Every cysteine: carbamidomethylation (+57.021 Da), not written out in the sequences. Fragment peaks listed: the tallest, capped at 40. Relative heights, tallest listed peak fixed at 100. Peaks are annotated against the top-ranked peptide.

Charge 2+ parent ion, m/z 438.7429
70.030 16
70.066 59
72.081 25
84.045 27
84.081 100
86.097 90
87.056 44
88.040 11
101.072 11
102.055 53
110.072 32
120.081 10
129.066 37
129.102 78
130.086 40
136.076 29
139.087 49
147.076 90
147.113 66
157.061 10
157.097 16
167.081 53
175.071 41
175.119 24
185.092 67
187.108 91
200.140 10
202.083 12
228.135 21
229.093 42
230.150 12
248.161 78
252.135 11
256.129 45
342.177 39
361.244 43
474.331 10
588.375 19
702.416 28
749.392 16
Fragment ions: imm(K-NH3) = 84.081; a2 = 147.076; imm(L/I) = 86.097; y2 = 248.161; y1-H2O = 129.102; y1 = 147.113; imm(N) = 87.056; y3 = 361.244; b2 = 175.071; y1-NH3 = 130.086; internal NNI = 342.177; y6 = 702.416; y5 = 588.375; y2-H2O = 230.150; b2-H2O = 157.061; y4 = 474.331
Ranked matches:
- SSNNIITK: 0.99
Mods: none | Elemental formula: C36H65N11O14 | Error: +0.0 ppm | Intensity explained: 51% | Neutral mass: 875.471 Da

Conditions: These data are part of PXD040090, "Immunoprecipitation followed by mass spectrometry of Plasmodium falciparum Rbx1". Species of origin: Plasmodium falciparum 3D7. Proteolysis: trypsin. Instrument and fragmentation method: Q Exactive HF, HCD.